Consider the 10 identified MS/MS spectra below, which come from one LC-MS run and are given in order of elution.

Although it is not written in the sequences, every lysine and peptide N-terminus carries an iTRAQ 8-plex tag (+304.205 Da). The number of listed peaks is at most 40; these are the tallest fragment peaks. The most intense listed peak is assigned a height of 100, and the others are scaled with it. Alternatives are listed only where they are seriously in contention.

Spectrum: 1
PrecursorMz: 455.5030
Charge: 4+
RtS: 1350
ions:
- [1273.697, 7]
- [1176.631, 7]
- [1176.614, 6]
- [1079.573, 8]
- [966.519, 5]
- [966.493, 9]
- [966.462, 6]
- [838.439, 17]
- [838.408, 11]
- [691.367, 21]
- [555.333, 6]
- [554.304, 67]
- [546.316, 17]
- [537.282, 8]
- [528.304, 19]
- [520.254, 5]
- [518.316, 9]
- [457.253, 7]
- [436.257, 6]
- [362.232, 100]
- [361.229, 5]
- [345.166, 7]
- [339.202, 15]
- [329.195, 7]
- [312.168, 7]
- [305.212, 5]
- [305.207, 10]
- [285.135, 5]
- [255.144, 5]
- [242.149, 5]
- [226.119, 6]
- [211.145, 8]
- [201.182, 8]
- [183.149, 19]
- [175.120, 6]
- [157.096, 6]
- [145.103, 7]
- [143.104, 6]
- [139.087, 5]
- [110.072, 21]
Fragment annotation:
y1 +R	175.120
y3 +GP	329.195
y4 +Q	457.253
y5 +P	554.304
y6 +H	691.367
y7 +F	838.439
y8 +Q	966.493
y9 +L	1079.573
y10 +P	1176.631
y11 +P	1273.697
b1 +G	362.232
b3 +PS	546.316
y2-NH3	255.144
y3-NH3	312.168
y5-NH3	537.282
b3-H2O	528.304
a3	518.316
internal-PL-CO	183.149
internal-PL	211.145
internal-PQ	226.119
internal-LQ	242.149
internal-FH	285.135
internal-PLQ	339.202
internal-PPLQ	436.257
imm. H	110.072
tag ion	305.212
Top candidate: GPSPPLQFHPQGPR 99%
Molecular formula: C76[13C]7H127N24[15N]O21
Order taken from the database: P2-S3, G12-P13

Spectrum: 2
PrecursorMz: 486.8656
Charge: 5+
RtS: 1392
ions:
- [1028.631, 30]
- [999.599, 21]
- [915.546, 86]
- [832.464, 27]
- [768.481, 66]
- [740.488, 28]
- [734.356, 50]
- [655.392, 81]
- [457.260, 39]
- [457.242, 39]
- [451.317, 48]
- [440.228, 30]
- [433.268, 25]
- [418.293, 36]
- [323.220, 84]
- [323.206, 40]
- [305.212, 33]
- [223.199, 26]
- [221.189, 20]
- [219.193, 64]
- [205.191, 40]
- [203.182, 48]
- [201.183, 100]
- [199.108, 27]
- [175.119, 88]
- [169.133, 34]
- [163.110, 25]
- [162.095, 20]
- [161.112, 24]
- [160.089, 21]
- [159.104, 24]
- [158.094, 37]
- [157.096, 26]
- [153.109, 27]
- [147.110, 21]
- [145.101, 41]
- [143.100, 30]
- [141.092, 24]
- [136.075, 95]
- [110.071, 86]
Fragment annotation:
y1 +R	175.119
y4 +PGQ	457.260
y6 +YN	734.356
b3 +RGH	655.392
b4 +L	768.481
b5 +F	915.546
b6 +L	1028.631
y1-NH3	158.094
y4-NH3	440.228
a4	740.488
imm. H	110.071
imm. Y	136.075
tag ion	305.212
Top candidate: RGHLFLQTDQPVYNPGQR 90%
Molecular formula: C101[13C]7H168N33[15N]O30
Order taken from the database: R1-H3, Q7-V12, Y13-N14, P15-Q17

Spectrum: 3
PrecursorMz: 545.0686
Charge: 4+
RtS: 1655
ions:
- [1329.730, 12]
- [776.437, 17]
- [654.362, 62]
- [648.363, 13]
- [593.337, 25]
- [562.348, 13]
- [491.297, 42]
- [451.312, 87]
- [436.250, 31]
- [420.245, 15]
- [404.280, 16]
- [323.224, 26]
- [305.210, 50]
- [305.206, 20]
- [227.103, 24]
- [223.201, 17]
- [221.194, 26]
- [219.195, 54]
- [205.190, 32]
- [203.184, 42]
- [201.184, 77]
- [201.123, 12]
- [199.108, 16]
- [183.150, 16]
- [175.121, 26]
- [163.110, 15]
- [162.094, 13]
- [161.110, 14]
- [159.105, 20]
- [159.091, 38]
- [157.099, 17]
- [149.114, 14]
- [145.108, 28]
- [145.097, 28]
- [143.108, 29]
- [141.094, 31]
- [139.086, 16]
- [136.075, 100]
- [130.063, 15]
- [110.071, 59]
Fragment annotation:
y1 +K	451.312
b1 +W	491.297
b2 +Y	654.362
y2-H2O	562.348
imm. Y	136.075
imm. W	159.091
tag ion	305.210
Top candidate: WYVPLSDKEK 90%
Molecular formula: C81[13C]21H161N22[15N]3O26
Order taken from the database: V3-E9

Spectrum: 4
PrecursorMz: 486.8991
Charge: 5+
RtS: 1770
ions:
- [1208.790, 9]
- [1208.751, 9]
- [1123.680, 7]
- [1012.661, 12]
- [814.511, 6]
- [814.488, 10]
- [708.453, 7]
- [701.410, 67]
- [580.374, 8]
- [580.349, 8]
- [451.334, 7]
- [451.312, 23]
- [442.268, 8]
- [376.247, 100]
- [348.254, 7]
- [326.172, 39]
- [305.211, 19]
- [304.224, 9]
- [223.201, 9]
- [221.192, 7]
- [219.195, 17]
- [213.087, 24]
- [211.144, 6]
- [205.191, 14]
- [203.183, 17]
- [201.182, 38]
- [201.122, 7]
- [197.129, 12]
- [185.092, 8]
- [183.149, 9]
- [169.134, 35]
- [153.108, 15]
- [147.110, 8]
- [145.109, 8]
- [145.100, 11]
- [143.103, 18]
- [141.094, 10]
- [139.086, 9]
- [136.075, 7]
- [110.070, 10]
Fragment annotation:
y1 +K	451.312
y2 +E	580.349
y3 +K	1012.661
y5 +PV	1208.790
b1 +A	376.247
b4 +PLD	701.410
b5 +I	814.488
a1	348.254
tag ion	305.211
Top candidate: APLDIPVPDPVKEK 99%
Molecular formula: C91[13C]21H188N25[15N]3O30
Order taken from the database: P2-D4, P6-D9, P10-V11

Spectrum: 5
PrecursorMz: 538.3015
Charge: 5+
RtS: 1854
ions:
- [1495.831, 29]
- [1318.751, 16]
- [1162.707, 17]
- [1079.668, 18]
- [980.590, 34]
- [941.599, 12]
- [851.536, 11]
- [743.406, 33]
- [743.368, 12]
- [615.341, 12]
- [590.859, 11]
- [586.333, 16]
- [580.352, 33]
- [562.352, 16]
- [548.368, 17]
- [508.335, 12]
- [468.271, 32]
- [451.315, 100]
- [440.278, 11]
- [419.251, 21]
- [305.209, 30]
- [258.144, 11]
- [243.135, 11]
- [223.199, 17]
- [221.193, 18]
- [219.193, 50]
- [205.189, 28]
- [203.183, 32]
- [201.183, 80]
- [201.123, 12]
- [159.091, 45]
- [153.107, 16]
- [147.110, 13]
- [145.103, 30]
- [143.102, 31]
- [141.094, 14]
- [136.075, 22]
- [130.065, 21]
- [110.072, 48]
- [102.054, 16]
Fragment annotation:
y1 +K	451.315
y2 +E	580.352
b1 +N	419.251
b2 +K	851.536
b3 +E	980.590
b4 +V	1079.668
b5 2+ +T	590.859
b7 +WE	1495.831
y2-H2O	562.352
b5-H2O	1162.707
imm. E	102.054
imm. W	159.091
tag ion	305.209
Top candidate: NKEVTWEVLEGDVEK 99%
Molecular formula: C99[13C]21H195N28[15N]3O37
Order taken from the database: W6-E7, V8-V13

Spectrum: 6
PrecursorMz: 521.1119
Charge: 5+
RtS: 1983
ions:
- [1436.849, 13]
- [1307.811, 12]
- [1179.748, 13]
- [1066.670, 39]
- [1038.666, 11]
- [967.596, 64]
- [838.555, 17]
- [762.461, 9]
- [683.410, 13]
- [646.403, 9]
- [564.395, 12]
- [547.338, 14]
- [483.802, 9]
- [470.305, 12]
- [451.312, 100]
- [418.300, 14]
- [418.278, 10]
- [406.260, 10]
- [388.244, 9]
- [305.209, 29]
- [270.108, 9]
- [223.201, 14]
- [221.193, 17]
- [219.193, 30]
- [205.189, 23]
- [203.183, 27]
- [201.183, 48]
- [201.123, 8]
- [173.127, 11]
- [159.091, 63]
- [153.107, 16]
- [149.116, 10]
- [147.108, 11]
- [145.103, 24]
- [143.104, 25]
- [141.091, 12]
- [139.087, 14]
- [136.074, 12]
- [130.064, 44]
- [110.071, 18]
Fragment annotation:
y1 +K	451.312
y2 +I	564.395
b1 +T	406.260
b2 +K	838.555
b3 +E	967.596
b4 +V	1066.670
b5 +I	1179.748
b6 +Q	1307.811
b7 +E	1436.849
y4-NH3	762.461
a4	1038.666
internal-SL-CO	173.127
internal-SL	201.123
imm. W	159.091
tag ion	305.209
Top candidate: TKEVIQEWSLTNIK 99%
Molecular formula: C97[13C]21H197N28[15N]3O33
Order taken from the database: W8-N12

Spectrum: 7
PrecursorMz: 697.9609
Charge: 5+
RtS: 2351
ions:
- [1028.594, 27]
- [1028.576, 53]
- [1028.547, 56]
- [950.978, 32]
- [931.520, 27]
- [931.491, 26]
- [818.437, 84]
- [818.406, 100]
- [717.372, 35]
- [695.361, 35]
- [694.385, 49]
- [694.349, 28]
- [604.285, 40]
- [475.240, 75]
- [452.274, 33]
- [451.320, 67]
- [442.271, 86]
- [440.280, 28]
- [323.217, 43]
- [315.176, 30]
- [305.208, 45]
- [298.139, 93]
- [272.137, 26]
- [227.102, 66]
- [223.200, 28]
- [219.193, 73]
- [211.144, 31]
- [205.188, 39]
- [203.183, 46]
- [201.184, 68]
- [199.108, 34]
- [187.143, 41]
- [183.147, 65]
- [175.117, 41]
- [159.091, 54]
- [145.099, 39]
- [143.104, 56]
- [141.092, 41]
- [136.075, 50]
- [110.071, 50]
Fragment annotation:
y1 +R	175.117
y4 +WGG	475.240
y5 +E	604.285
y6 +L	717.372
y7 +T	818.406
y8 +I	931.491
y9 +P	1028.547
b1 +H	442.271
b10 2+	950.978
y3-NH3	272.137
precursor-H2O 5+	694.349
internal-PEA	298.139
imm. H	110.071
imm. Y	136.075
imm. W	159.091
Top candidate: HFWDGKEYDNLPEAFPITLEWGGR 90%
Molecular formula: C149[13C]14H233N39[15N]2O44
Order taken from the database: F2-N10, L11-F15, W21-G23

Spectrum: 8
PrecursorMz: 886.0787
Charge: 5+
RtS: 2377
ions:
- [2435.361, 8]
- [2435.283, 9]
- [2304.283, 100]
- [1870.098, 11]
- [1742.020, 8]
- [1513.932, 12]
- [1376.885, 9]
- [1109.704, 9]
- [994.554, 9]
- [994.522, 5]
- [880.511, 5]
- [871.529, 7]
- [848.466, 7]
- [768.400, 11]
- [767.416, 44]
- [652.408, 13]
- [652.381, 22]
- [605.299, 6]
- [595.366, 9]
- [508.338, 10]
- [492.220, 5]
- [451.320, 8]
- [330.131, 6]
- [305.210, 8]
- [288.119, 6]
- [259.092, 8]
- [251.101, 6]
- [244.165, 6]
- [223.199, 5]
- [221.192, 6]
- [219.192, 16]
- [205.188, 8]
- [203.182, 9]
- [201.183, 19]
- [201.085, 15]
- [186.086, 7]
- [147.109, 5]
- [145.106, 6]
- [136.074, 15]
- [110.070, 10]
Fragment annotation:
y1 +K	451.320
y2 +G	508.338
y3 +S	595.366
y4 +G	652.381
b5	1109.704
b8 +PVA	1376.885
b9 +H	1513.932
b11 +ID	1742.020
b11 2+	871.529
b12 +Q	1870.098
b16	2304.283
b17 +M	2435.283
internal-AE	201.085
internal-EE	259.092
internal-TAD	288.119
internal-AEE	330.131
imm. H	110.070
tag ion	305.210
Top candidate: TIGTKPVAHIDQFTADMLGSAELAEEVNLNGSGK 90%
Molecular formula: C172[13C]21H317N50[15N]3O62S
Order taken from the database: T1-K5, P6-A8, I10-D11, F13-D16, L18-N30

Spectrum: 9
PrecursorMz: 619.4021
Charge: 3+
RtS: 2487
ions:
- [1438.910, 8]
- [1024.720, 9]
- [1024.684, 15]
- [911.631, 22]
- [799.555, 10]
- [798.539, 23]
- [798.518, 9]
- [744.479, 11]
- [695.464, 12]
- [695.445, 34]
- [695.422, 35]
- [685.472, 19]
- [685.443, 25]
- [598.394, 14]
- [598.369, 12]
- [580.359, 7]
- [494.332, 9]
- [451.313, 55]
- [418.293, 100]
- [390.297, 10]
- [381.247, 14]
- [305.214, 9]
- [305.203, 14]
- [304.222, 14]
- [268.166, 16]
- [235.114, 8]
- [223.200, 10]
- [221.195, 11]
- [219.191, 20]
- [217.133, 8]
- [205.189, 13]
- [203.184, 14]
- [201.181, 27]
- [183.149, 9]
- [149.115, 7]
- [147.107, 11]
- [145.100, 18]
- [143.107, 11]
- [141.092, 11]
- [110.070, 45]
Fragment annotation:
y1 +K	451.313
y2 +F	598.394
y3 +P	695.445
y10	1438.910
b1 +L	418.293
b4 +PLG	685.443
b5 +L	798.539
b6 +L	911.631
b7 +L	1024.720
a1	390.297
internal-PLG	268.166
internal-PLGL	381.247
internal-PLGLL	494.332
imm. H	110.070
tag ion	305.214
Top candidate: LPLGLLLHPFK 99%
Molecular formula: C77[13C]14H150N20[15N]2O18
Order taken from the database: P2-G4

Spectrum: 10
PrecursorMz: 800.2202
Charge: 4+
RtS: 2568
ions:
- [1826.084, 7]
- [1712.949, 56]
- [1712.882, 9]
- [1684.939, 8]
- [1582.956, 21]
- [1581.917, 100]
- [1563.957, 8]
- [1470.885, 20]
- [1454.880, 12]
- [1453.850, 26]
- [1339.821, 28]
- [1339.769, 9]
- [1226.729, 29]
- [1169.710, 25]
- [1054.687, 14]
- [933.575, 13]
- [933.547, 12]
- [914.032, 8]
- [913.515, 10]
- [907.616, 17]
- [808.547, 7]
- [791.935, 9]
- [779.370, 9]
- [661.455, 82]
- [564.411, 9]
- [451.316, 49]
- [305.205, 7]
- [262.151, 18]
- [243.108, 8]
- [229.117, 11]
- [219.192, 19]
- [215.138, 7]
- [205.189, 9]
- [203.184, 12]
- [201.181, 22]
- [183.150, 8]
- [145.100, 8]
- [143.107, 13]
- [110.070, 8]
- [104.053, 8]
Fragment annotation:
y1 +K	451.316
y2 +L	564.411
y3 +P	661.455
y6 +GTN	933.575
b2 +KA	808.547
b3 +V	907.616
b4 +F	1054.687
imm. M	104.053
Top candidate: KAVFNGLNQMIVVELGTNPLK 90%
Molecular formula: C124[13C]21H245N36[15N]3O38S
Order taken from the database: K1-A2, N5-L15, G16-N18

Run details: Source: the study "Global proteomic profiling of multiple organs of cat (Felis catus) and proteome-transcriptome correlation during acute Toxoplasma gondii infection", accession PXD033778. Sample: Felis catus. Sample details: time: 7 days post-infection. Digestion protease: trypsin. Tandem mass spectra were obtained on TripleTOF 5600.